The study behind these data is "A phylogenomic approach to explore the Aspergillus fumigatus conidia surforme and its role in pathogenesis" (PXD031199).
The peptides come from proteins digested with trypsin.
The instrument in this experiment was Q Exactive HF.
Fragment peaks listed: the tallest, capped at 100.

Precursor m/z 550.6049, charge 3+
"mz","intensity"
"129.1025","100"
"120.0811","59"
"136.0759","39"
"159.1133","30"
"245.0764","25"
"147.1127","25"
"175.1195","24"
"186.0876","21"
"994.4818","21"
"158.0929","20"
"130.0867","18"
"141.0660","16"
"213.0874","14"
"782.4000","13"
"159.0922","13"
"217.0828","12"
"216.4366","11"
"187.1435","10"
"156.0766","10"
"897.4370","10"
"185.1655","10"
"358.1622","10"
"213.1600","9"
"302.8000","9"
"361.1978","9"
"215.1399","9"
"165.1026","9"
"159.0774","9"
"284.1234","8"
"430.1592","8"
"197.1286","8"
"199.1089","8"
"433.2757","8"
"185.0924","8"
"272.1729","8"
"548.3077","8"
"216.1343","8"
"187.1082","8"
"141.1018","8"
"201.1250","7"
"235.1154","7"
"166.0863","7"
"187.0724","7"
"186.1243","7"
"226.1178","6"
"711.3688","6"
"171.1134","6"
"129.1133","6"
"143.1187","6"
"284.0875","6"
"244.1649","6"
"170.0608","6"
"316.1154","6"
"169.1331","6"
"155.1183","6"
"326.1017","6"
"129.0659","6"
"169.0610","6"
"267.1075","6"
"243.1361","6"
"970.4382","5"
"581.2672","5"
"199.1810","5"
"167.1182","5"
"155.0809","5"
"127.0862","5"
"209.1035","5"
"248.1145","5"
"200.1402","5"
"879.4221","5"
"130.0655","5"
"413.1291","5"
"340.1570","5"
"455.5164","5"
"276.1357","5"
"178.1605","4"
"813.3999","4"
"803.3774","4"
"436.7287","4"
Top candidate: NADEIIPDAYDASKK (prob. 99%)
PTMs: none
Theoretical neutral mass: 1648.7944 Da
Cleavages seen: 9 of 14
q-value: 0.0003
Protein match: Catalase-peroxidase (katG, Q7Z7W6)
Residues: 370-384
Order not shown by the fragments: N1-A2, D3-E4, A12-K14
Assigned peaks: 147.1127: y1 | 433.2757: y4 | 548.3077: y5 | 711.3688: y6 | 782.4000: y7 | 897.4370: y8 | 994.4818: y9 | 186.0876: b2 | 430.1592: b4 | 129.1025: y1-H2O | 130.0867: y1-NH3 | 879.4221: y8-H2O | 169.0610: b2-NH3 | 284.0875: b3-NH3 | 413.1291: b4-NH3 | 158.0929: a2 | 284.1234: PDA internal | 316.1154: ADE internal | 358.1622: DEI internal | 136.0759: Y immonium